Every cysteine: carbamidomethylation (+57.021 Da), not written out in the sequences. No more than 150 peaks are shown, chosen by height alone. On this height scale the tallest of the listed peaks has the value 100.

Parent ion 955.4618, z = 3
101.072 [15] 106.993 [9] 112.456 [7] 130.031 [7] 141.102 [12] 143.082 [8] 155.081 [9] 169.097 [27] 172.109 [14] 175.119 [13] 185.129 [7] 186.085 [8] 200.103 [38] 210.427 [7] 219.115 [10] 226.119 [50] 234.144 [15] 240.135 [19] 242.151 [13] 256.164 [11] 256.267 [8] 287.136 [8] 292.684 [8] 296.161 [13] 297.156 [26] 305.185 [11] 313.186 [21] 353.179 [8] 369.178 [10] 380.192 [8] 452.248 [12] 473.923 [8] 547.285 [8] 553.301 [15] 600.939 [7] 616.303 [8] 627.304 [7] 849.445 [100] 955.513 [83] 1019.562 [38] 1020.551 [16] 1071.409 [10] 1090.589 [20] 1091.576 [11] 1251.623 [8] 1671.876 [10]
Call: QAIDDDSNQTGQM(+15.99)VAALAGLPQATFASK
Probability correct: 0.90
Modified residues: oxidation on M13 | Calculated mass: 2863.3658 Da | Precursor mass error: -0.8 ppm | Cleavages seen: 9 of 27 | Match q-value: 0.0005 | Precursor neutral mass: 2863.364 Da
Assigned peaks: 234.144 is y2; 305.185 is y3; 452.248 is y4; 553.301 is y5; 849.445 is y8; 1019.562 is y10; 1090.589 is y11; 200.103 is b2; 313.186 is b3; 296.161 is b3-NH3; 1071.409 is b10-NH3; 101.072 is a1; 172.109 is a2; 143.082 is internal AA; 185.129 is internal AI; 186.085 is internal GQ; 226.119 is internal PQ; 242.151 is internal VAA; 256.164 is internal AAL; 287.136 is internal QTG; 297.156 is internal PQA

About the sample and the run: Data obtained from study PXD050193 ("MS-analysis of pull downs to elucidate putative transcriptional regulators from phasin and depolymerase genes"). Organism: Cupriavidus necator H16. Recorded for this sample: strain: Re2058/pCB113 (derived from H16); material: promoter pull-down eluate from crude protein extract; medium: mineral salts medium with canola oil and urea; treatment: promoter DNA pull-down. Protease used: trypsin. The data come from Q Exactive HF. Peaks come from MaxQuant's processed lists, in which most multiply charged fragments are given as 1+.